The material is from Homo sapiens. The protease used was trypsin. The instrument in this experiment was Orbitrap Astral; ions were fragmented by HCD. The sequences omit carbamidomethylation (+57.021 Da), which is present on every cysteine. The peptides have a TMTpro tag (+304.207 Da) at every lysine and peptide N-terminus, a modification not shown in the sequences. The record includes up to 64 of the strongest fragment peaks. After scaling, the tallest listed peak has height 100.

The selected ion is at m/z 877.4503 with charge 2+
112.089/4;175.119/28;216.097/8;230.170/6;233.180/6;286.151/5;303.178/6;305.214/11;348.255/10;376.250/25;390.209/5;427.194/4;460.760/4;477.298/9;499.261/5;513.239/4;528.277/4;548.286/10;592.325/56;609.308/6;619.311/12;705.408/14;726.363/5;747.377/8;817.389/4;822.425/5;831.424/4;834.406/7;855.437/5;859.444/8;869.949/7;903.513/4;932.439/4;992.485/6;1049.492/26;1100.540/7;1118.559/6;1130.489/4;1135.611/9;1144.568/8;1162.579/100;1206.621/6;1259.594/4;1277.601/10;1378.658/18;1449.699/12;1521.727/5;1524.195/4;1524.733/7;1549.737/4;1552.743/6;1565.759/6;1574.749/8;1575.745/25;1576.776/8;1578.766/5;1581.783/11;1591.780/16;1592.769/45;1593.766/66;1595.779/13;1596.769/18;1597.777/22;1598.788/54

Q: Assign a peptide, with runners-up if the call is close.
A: ATDLGGTSQAGTSQR, probability 99%

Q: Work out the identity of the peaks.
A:
175.12	y1
216.10	internal SQ
286.15	y2-NH3
303.18	y2
305.21	whole tag
348.26	a1
376.25	b1
390.21	y3
477.30	b2
548.29	y5
592.33	b3
619.31	y6
705.41	b4
747.38	y7
817.39	y8-NH3
834.41	y8
992.49	y10
1049.49	y11
1118.56	b9-NH3
1135.61	b9
1144.57	y12-H2O
1162.58	y12
1206.62	b10
1259.59	y13-H2O
1277.60	y13
1378.66	y14

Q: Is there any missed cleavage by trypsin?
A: None present.

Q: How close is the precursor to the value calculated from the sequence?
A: Since the calculated m/z is 877.4536, the error works out to -3.8 ppm.

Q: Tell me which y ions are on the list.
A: y1, y2, y3, y5, y6, y7, y8, y10, y11, y12, y13 and y14.

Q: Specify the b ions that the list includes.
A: b1, b2, b3, b4, b9 and b10.